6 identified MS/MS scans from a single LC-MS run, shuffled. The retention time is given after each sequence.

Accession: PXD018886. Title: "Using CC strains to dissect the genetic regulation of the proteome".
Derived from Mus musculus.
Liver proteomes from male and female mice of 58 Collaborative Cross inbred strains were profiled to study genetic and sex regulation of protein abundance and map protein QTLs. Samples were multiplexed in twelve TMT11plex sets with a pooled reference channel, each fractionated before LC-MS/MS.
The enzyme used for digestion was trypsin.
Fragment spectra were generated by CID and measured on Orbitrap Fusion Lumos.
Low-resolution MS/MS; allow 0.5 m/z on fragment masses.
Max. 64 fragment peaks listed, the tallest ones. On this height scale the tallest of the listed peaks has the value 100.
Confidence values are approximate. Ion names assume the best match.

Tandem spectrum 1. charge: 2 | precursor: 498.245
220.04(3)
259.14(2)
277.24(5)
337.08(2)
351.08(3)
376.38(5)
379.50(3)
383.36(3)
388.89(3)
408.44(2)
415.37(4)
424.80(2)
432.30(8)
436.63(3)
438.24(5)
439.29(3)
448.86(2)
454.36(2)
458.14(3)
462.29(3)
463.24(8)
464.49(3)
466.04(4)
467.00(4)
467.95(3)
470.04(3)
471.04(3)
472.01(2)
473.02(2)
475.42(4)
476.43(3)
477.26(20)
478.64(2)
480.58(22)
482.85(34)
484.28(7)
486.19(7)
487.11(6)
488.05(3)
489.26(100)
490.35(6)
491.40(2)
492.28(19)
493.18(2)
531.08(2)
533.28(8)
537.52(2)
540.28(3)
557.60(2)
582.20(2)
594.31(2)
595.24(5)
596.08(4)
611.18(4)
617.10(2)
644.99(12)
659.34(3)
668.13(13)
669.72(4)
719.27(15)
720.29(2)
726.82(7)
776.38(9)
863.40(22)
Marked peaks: y2 +SN at 220.04; y3 +G at 277.24; y4 +W at 463.24; b2 +(tmt)-MA at 432.30; b3 +T at 533.28; b4 +W at 719.27; b5 +G at 776.38; b6 +S at 863.40; precursor-H2O++ at 489.26; b4 M+1 at 720.29
Match: (tmt)-MATWGSN [90%]
tR = 7.6 min

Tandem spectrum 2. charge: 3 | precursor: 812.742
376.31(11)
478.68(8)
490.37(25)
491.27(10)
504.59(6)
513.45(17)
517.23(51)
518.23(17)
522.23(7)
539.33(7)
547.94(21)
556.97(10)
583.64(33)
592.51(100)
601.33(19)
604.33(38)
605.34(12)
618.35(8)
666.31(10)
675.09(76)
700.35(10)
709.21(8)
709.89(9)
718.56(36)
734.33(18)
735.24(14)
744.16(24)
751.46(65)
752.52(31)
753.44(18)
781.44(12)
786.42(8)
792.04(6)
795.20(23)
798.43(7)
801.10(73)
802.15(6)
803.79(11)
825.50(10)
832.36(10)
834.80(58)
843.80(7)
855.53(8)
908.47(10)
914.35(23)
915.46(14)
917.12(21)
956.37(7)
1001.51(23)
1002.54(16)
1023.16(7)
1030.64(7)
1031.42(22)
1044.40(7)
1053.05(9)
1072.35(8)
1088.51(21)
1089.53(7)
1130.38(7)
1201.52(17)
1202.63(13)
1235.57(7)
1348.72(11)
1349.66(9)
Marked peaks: y2 +NK(tmt) at 490.37; y3 +N at 604.33; y4 +F at 751.46; y5 +Y at 914.35; y6 +S at 1001.51; y7 +S at 1088.51; y8 +F at 1235.57; y8++ at 618.35; b3 +(tmt)-GET at 517.23; b6 +PPS at 798.43; b7 +G at 855.53; b8 +T at 956.37; b9++ +S at 522.23; b10 +S at 1130.38; b11 +A at 1201.52; b11++ at 601.33; b12 +F at 1348.72; b12++ at 675.09; b13++ +S at 718.56; b16++ +SYF at 917.12; b18++ +NN at 1031.42; y4-NH3 at 734.33; b9-H2O++ at 513.45; b10-H2O++ at 556.97; b11-H2O++ at 592.51; y1 or y4++ at 376.31; y2 M+1 at 491.27; b3 M+1 at 518.23; y3 M+1 at 605.34; y4 M+1 at 752.52; y5 M+1 at 915.46; y6 M+1 at 1002.54; y7 M+1 at 1089.53; b11 M+1 at 1202.63; b12 M+1 at 1349.66
Match: (tmt)-GETPPSGTSSAFSSYFNNK(tmt) [99%]
tR = 36.8 min

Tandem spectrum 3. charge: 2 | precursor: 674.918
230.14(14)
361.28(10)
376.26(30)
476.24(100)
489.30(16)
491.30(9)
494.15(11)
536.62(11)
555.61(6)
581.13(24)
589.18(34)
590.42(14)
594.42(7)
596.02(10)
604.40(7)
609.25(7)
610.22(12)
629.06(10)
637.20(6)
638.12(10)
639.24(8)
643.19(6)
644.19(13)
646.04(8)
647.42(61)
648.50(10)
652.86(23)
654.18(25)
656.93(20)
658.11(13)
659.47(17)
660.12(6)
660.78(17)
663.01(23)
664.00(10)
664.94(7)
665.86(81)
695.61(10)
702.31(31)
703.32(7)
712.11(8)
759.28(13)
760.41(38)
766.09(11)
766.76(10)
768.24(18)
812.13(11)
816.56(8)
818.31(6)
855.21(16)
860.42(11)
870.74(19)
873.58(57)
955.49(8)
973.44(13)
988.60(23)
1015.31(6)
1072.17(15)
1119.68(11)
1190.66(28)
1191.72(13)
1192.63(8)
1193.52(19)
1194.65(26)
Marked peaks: y1 +K(tmt) at 376.26; y2 +L at 489.30; y3 +T at 590.42; y4 +G at 647.42; y5 +L at 760.41; y6 +I at 873.58; y7 +D at 988.60; b1 +(tmt)-M at 361.28; b2 +D at 476.24; b3 +I at 589.18; b4 +L at 702.31; b5 +G at 759.28; b6 +T at 860.42; b7 +L at 973.44; b7-H2O at 955.49; precursor-H2O++ at 665.86; y4 M+1 at 648.50; b4 M+1 at 703.32
Match: (tmt)-MDILGTLK(tmt) [99%]
tR = 68.9 min

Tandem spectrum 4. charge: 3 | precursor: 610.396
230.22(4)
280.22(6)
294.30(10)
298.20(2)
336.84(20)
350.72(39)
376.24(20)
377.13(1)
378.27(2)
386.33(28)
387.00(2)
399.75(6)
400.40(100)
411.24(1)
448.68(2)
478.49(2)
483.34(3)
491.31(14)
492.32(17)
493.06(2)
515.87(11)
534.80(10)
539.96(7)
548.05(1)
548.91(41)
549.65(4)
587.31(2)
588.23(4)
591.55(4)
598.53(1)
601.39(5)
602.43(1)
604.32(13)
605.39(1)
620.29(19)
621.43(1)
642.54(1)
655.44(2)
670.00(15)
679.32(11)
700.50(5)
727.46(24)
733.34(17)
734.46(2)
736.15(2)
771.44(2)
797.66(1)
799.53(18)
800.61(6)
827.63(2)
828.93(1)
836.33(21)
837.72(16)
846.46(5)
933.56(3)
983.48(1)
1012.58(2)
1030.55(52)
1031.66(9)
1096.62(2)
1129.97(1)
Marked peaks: y1 +K(tmt) at 376.24; y2 +D at 491.31; y3 +E at 620.29; y4 +L at 733.34; y5 +L at 846.46; y6 +S at 933.56; y7 +P at 1030.55; y7++ at 515.87; b1 +(tmt)-K(tmt) at 587.31; b1++ at 294.30; b2 +L at 700.50; b2++ at 350.72; b3 +V at 799.53; b3++ at 400.40; b5++ +PS at 492.32; b6++ +L at 548.91; b8++ +LE at 670.00; b9++ +D at 727.46; b5-H2O++ at 483.34; b6-H2O++ at 539.96; precursor-H2O+++ at 604.32; y1 M+1 at 377.13; y3 M+1 at 621.43; y4 M+1 at 734.46; b3 M+1 at 800.61; y7 M+1 at 1031.66
Match: (tmt)-K(tmt)LVPSLLEDK(tmt) [99%]
tR = 50.2 min

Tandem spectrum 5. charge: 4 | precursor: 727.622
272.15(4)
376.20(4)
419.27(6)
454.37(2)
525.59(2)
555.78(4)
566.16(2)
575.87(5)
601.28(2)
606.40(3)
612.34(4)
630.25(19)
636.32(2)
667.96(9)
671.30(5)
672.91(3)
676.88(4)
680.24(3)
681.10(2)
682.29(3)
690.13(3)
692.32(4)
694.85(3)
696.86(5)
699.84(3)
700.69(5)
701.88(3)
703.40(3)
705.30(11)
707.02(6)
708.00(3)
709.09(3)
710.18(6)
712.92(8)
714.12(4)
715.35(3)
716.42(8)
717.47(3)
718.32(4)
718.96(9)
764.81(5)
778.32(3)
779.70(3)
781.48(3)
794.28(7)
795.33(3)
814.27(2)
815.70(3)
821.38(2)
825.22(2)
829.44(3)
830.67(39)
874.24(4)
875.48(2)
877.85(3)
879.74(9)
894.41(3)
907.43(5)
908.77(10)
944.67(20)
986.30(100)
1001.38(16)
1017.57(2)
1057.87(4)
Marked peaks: y2 +PR at 272.15; y3 +F at 419.27; y4 +F at 566.16; y5 +N at 680.24; y6 +N at 794.28; y7 +I at 907.43; y15++ at 894.41; y17++ +FV at 1017.57; b4 at 601.28; b15++ at 908.77; b16++ +A at 944.67; b17++ +I at 1001.38; b12-H2O++ at 712.92; y6 M+1 at 795.33
Match: (tmt)-TAAQMAAFVGQHDC(cam)VAIINNFFPR [99%]
tR = 117.7 min

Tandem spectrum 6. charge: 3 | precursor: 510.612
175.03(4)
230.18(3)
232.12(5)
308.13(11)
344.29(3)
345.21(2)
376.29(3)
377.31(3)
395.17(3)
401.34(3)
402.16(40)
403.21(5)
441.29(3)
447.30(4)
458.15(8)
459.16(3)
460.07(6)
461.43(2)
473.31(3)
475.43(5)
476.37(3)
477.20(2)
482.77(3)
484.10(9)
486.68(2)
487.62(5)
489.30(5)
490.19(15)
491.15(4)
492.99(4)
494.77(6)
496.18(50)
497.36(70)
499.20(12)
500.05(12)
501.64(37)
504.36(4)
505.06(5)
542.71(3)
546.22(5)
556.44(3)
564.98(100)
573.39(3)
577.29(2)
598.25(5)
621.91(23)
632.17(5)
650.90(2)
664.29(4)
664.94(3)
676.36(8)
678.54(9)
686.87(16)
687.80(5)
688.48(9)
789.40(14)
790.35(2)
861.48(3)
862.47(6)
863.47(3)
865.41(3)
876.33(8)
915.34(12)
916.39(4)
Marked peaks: y1 +R at 175.03; y5 at 632.17; y7 +PW at 915.34; y7++ at 458.15; b9++ at 621.91; b10++ +I at 678.54; y4-NH3 at 484.10; b4++ or y5-NH3++ at 308.13; y3 or b2 at 402.16; y9++ or b8++ at 564.98; y7 M+1 at 916.39
Match: (tmt)-GDGRPWMVNIR [99%]
tR = 12.0 min